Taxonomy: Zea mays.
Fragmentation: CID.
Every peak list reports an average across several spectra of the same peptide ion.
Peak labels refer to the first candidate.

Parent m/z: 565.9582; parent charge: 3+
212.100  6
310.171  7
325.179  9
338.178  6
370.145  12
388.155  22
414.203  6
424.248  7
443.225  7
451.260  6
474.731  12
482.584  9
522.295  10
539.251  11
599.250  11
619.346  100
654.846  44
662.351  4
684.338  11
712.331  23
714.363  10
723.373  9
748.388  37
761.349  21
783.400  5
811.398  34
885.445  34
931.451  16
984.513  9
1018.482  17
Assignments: 212.100: PN internal, 325.179: PNI internal, 338.178: y2, 370.145: b3-H2O, 388.155: b3, 424.248: PNIV internal, 443.225: y7^2, 451.260: y3, 474.731: b8^2, 482.584: y12^3, 522.295: y4, 539.251: b9^2, 599.250: b5, 619.346: y5, 654.846: y11^2, 684.338: a6, 712.331: b6, 714.363: y12-H2O^2, 723.373: y12^2, 748.388: y6, 783.400: a7, 811.398: b7, 885.445: y7, 984.513: y8
Peptide call: SYHPNIVHEPAIYR
Confidence: confident, 99%
Close rivals: -
From protein: Cyanate hydratase (CYN, B6TTW1) | Species: Zea mays | Stretches of unproven order: S1-Y2, P4-N5, Y13-R14